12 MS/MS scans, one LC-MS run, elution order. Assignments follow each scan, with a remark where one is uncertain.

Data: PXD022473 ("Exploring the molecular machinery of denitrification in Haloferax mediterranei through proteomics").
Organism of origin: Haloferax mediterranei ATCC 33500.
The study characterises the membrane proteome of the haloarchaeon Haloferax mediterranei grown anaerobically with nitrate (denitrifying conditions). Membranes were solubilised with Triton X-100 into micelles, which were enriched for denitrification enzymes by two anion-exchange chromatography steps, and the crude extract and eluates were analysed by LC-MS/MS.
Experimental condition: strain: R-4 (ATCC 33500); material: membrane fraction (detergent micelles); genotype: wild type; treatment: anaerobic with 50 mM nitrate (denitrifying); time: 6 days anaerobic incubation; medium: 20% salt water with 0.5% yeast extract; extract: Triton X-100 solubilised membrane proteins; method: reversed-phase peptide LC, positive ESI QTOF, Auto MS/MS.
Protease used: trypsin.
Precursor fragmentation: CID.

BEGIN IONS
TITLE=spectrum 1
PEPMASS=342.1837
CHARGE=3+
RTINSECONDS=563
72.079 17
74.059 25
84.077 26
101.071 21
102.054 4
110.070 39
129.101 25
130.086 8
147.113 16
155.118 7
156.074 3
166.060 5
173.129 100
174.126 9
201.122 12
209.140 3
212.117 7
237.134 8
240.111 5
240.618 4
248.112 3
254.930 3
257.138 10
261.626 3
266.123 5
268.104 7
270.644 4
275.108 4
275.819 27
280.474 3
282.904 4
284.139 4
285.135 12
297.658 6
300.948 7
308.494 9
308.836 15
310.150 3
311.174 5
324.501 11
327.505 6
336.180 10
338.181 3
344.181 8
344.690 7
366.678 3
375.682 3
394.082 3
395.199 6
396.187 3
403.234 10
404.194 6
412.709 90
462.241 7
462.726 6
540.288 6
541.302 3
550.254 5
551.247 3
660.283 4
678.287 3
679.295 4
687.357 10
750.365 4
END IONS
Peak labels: {"y1": 147.113, "y1^2": 74.059, "y4": 403.234, "y5": 540.288, "y5^2": 270.644, "y6": 687.357, "y6^2": 344.181, "y7^2": 412.709, "y8^2": 462.241, "b2": 201.122, "b3": 338.181, "b7": 750.365, "b7^2": 375.682, "y1-18": 129.101, "y1-17": 130.086, "y7-17^2": 404.194, "b7-18^2": 366.678, "a2": 173.129, "prec-18^3": 336.180, "VH-28 internal": 209.140, "VH internal": 237.134, "HF-28 internal": 257.138, "HGA internal": 266.123, "HF internal": 285.135, "V immonium": 72.079, "Q immonium": 101.071, "H immonium": 110.070}
Top candidate: TVHFHGAQK
Confidence: 99%
Theoretical neutral mass: 1023.5250 Da; Precursor mass error: +4.1 ppm; Matched intensity: 66%; Observed mass: 1023.529 Da; Cleavage: one end was not made by the enzyme; Residues the ladder does not order: G6-A7

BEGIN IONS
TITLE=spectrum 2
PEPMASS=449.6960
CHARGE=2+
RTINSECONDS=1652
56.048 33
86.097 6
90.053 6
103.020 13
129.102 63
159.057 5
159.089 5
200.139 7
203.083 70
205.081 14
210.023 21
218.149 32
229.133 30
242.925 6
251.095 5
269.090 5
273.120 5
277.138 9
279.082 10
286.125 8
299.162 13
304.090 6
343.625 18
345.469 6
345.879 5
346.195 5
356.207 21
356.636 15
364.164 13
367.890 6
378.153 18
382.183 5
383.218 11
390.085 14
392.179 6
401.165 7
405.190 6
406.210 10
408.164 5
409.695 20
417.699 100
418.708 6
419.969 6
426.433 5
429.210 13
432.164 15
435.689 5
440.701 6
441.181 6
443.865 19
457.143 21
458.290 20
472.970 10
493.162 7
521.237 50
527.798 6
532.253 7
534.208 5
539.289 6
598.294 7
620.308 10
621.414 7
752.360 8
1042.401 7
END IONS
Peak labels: {"y2": 218.149, "y4": 406.210, "y5": 521.237, "y6": 620.308, "b2": 279.082, "b3": 378.153, "y2-18": 200.139, "prec-17^2": 441.181}
Top candidate: M[Oxidation]MVDGMKA
Confidence: 50%
Competing matches: MM[Oxidation]VDGMKA (confidence 15%); other (confidence 35%)
Observed mass: 897.377 Da

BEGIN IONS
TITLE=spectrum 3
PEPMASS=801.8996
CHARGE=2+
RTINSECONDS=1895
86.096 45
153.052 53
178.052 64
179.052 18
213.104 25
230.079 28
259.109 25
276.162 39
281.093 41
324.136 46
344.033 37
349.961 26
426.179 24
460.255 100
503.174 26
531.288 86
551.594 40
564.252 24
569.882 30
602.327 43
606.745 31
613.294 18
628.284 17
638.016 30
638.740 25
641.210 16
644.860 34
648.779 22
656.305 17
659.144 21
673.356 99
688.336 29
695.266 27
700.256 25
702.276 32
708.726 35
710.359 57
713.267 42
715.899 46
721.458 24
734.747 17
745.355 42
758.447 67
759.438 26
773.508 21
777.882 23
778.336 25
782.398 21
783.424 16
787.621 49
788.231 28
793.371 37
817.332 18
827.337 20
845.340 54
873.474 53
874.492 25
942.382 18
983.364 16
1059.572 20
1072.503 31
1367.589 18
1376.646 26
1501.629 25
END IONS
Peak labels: {"y2": 276.162, "y4": 460.255, "y5": 531.288, "y6": 602.327, "y7": 673.356, "y9": 873.474, "L/I immonium": 86.096}
Top candidate: INNSDNASIAAAPSTR as its M+1 isotope
Confidence: 40%
Competing matches: IN[Deamidated]NSDNASIAAAPSTR (confidence 30%); INN[Deamidated]SDNASIAAAPSTR (confidence 15%); other (confidence 15%)
Observed mass: 1601.785 Da (M+1 peak)

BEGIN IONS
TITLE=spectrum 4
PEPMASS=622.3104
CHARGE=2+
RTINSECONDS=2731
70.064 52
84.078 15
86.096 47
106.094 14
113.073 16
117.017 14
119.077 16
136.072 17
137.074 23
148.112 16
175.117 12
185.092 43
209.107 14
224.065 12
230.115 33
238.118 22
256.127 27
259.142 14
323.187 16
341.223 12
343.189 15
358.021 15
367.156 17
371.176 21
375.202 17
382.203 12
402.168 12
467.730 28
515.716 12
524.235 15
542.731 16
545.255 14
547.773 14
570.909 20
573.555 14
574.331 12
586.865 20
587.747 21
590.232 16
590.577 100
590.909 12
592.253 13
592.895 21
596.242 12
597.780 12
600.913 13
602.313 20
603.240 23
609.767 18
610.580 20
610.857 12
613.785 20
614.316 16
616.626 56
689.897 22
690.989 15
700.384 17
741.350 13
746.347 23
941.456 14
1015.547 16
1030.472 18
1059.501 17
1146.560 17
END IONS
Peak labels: {"y1": 175.117, "y3": 375.202, "y6": 746.347, "y9": 1059.501, "y10": 1146.560, "b2": 185.092, "b3": 256.127, "b7": 741.350, "b3-18": 238.118, "prec-17^2": 613.785, "P immonium": 70.064, "L/I immonium": 86.096}
Top candidate: PSALEGWQAER
Confidence: 99%
Theoretical neutral mass: 1242.5993 Da; Precursor mass error: +5.6 ppm; Matched intensity: 24%; Observed mass: 1242.606 Da; Residues the ladder does not order: L4-E5, G6-W7, A9-E10

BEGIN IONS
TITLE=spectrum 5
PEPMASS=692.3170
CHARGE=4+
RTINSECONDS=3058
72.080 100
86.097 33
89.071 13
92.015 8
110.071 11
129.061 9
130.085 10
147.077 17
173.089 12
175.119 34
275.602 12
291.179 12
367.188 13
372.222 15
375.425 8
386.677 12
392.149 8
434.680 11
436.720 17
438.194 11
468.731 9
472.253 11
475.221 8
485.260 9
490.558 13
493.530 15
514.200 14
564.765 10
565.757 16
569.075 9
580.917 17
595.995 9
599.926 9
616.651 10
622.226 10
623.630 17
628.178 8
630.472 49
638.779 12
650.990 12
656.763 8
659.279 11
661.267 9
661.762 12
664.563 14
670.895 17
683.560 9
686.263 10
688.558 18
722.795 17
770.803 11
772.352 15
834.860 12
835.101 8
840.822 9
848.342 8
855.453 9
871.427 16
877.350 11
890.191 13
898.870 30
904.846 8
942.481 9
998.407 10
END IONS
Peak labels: {"y1": 175.119, "y6^2": 392.149, "y16^2": 834.860, "y18^2": 898.870, "b7": 659.279, "b8": 772.352, "b8^2": 386.677, "b9": 871.427, "V immonium": 72.080, "L/I immonium": 86.097, "H immonium": 110.071}
Top candidate: GDRDSGAIVVGAGAPPPGTHGNDWGPDR, carrying a potassium ion in place of a proton (+37.956 Da) at an undetermined site
Confidence: 40%
Competing matches: other (confidence 60%)
Observed mass: 2765.239 Da

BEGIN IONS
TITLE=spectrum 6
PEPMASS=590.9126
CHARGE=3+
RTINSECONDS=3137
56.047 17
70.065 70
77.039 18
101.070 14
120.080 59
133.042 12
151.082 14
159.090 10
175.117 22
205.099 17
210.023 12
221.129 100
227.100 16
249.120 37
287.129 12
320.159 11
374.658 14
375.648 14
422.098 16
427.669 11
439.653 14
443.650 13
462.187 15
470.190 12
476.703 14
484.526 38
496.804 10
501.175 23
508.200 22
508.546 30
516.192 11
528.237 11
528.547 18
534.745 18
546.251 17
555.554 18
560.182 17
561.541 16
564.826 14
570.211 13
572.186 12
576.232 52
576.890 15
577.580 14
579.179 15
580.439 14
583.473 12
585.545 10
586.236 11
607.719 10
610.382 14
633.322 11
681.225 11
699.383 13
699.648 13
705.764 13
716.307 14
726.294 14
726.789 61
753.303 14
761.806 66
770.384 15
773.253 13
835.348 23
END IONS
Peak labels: no assignments
Top candidate: no confident match
Observed mass: 1769.716 Da

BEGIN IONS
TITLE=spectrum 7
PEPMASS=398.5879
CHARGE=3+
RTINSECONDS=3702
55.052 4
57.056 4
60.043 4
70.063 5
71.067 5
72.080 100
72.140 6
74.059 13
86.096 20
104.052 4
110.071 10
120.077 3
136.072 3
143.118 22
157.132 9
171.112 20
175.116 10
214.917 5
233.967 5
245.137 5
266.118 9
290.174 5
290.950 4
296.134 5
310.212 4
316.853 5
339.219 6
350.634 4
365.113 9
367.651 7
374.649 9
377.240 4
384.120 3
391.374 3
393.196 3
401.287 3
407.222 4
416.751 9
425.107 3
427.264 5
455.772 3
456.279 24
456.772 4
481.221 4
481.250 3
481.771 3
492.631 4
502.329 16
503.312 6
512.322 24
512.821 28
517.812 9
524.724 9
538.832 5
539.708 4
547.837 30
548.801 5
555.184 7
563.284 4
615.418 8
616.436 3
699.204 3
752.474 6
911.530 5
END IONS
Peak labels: {"y1": 175.116, "y3": 401.287, "y4": 502.329, "y5": 615.418, "y6": 752.474, "y7^2": 427.264, "y8^2": 455.772, "y9^2": 512.322, "y10^2": 547.837, "b2": 171.112, "y9-18^2": 503.312, "y10-18^2": 538.832, "a2": 143.118, "GTH internal": 296.134, "V immonium": 72.080, "T immonium": 74.059, "L/I immonium": 86.096, "H immonium": 110.071, "y9^2 iso1": 512.821}
Top candidate: VALGTHLTILR
Confidence: 90%
Theoretical neutral mass: 1192.7292 Da; Precursor mass error: +10.6 ppm; Matched intensity: 58%; Observed mass: 1192.742 Da; Cleavage: one end was not made by the enzyme; Residues the ladder does not order: none

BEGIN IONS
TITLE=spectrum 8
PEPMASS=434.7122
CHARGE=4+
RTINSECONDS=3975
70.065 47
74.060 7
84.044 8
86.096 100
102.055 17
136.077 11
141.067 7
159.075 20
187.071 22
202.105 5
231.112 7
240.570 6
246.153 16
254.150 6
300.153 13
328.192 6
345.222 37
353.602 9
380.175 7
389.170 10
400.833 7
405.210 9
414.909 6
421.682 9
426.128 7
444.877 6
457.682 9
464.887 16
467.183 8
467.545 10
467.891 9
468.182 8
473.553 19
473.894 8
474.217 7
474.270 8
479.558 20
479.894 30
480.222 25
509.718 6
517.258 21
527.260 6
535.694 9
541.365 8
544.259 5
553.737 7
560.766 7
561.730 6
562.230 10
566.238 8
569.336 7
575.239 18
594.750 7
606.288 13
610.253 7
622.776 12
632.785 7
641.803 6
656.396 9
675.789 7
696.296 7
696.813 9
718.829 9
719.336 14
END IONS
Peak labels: {"y2": 246.153, "y3": 345.222, "y4": 474.270, "y12^2": 718.829, "b2": 187.071, "b3": 300.153, "y3-17": 328.192, "y5-18": 569.336, "a2": 159.075, "P immonium": 70.065, "T immonium": 74.060, "E-18 immonium": 84.044, "L/I immonium": 86.096, "E immonium": 102.055, "y12^2 iso1": 719.336}
Top candidate: DALPEDQQLTLEVAR and a potassium ion in place of a proton (+37.956 Da), position not fixed by the fragments
Confidence: 40%
Competing matches: other (confidence 60%)
Observed mass: 1734.820 Da

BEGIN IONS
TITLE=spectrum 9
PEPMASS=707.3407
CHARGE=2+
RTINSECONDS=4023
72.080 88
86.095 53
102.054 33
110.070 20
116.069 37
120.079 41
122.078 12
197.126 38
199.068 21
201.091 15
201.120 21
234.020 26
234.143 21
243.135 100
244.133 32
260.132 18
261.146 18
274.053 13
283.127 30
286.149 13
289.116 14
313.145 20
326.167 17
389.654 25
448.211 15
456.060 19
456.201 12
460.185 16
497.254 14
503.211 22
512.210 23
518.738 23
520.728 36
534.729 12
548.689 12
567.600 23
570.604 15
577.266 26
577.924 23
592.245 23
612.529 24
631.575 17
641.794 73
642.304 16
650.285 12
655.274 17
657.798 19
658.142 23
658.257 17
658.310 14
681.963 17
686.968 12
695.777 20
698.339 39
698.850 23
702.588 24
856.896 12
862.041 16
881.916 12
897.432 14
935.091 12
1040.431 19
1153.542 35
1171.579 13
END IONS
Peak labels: no assignments
Top candidate: unassigned
Observed mass: 1412.667 Da

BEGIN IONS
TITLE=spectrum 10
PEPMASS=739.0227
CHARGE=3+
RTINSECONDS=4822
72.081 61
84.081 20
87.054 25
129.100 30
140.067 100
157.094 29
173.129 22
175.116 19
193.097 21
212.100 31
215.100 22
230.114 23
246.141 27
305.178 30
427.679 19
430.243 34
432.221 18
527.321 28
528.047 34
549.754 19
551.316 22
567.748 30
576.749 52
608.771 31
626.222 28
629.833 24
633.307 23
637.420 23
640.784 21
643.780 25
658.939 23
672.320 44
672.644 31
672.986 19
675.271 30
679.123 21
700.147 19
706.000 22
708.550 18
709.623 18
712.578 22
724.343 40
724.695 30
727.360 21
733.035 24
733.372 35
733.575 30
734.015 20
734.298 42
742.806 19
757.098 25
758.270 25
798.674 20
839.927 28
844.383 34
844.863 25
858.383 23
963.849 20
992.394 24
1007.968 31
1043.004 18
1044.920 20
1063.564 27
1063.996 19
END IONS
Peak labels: {"y1": 175.116, "y5": 527.321, "y11": 1063.564, "y12^2": 608.771, "y17^2": 844.383, "y20^2": 1007.968, "a2": 173.129, "V immonium": 72.081, "N immonium": 87.054}
Top candidate: VTVEVGTQANDGAFGFGPAAIR + a calcium ion in place of two protons (+37.947 Da) (site open)
Confidence: 30%
Competing matches: other (confidence 70%)
Observed mass: 2214.046 Da

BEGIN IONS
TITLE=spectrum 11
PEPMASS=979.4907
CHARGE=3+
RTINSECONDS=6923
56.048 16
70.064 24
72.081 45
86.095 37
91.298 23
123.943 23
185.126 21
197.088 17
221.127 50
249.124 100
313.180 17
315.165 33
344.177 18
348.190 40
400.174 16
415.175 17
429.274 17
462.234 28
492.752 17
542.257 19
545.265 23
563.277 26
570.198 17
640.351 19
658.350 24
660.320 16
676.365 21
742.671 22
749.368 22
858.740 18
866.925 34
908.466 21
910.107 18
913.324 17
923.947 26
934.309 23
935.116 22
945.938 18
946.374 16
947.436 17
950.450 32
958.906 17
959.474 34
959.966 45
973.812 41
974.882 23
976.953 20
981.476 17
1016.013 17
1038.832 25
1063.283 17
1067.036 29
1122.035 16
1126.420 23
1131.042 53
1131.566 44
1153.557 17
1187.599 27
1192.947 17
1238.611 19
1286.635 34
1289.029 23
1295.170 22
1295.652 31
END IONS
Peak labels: {"y16^2": 866.925, "y17^2": 923.947, "y18^2": 959.474, "y19^2": 1016.013, "y21^2": 1131.042, "y22^2": 1187.599, "b2": 249.124, "b3": 348.190, "b4": 462.234, "b5": 563.277, "b6": 676.365, "y18-18^2": 950.450, "y21-18^2": 1122.035, "y24-17^2": 1286.635, "b5-18": 545.265, "b6-18": 658.350, "a2": 221.127, "prec-17^3": 973.812, "VNT internal": 315.165, "PANAST internal": 542.257, "P immonium": 70.064, "V immonium": 72.081, "L/I immonium": 86.095}
Top candidate: TFVNTIETIANPANASTHLGSFYHLAF
Confidence: 90%
Theoretical neutral mass: 2935.4505 Da; Precursor mass error: -0.1 ppm; Matched intensity: 48%; Observed mass: 2935.450 Da; Cleavage: one end was not made by the enzyme; Residues the ladder does not order: T1-F2, E7-T8, P12-F27

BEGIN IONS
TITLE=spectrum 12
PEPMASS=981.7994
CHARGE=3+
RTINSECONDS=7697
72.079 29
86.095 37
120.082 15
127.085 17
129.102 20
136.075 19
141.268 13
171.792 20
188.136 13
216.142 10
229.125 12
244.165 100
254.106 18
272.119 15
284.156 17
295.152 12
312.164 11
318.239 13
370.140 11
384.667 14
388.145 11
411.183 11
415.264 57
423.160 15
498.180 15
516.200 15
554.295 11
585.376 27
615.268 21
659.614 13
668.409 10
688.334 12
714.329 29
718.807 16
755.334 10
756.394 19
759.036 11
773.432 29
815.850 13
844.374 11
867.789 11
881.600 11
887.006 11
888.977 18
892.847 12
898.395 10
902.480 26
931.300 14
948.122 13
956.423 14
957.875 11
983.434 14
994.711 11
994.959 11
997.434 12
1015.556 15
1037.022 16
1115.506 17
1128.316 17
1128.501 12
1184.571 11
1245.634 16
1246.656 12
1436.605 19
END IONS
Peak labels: {"y2": 244.165, "y3": 415.264, "y5": 585.376, "y7": 773.432, "y8": 902.480, "y9": 1015.556, "y11": 1245.634, "b3": 272.119, "b5": 516.200, "b6": 615.268, "b7": 714.329, "b13": 1436.605, "y1-18": 129.102, "y7-17": 756.394, "b5-18": 498.180, "b10-18": 997.434, "V immonium": 72.079, "L/I immonium": 86.095, "Y immonium": 136.075}
Top candidate: EAADEVVETAYEEYVETLEGMGIK[Carbamyl]PK
Confidence: 40%
Competing matches: other (confidence 60%)
Observed mass: 2942.376 Da